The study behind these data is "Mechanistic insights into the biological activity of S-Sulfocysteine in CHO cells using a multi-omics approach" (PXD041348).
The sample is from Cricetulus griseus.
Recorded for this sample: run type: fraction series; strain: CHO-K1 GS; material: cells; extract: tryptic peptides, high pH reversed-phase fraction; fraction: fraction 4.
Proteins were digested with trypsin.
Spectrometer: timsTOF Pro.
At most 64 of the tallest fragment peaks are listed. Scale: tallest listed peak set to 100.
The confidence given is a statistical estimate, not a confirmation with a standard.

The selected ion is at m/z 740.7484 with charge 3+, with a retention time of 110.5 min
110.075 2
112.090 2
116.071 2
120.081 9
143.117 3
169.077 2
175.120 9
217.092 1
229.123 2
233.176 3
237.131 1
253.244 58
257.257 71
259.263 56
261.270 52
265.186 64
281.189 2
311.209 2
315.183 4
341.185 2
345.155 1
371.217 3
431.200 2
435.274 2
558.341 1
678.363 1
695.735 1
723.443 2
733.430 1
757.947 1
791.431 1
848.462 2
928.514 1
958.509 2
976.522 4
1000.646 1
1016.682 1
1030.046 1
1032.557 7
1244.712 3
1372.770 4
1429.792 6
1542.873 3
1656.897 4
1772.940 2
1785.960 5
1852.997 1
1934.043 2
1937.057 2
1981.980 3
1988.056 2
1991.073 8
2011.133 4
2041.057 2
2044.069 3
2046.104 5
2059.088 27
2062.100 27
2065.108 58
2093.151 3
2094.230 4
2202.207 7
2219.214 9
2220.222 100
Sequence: (tmtpro)-K(tmtpro)GSFSEQGINEFLR - high, 90%
Modified residues: a TMTpro tag on the N-terminus and a TMTpro tag on K1; Molecular formula: C87[13C]14H160N22[15N]4O29; Error: +1.7 ppm; Intensity explained: 24%; Bond coverage: 8 of 13; Order not fixed by the main ion series: K1-S5, F12-L13
Peak assignments:
m/z 2220.222: parent
m/z 120.081: immonium F
m/z 175.120: y1
m/z 1429.792: b8
m/z 1785.960: b11
m/z 2046.104: b13
m/z 976.522: y8
m/z 1372.770: b7
m/z 1656.897: b10
m/z 1244.712: b6
m/z 1542.873: b9
m/z 958.509: y8-H2O
m/z 848.462: y7
m/z 435.274: y3
m/z 558.341: b5++
m/z 791.431: y6
m/z 678.363: y5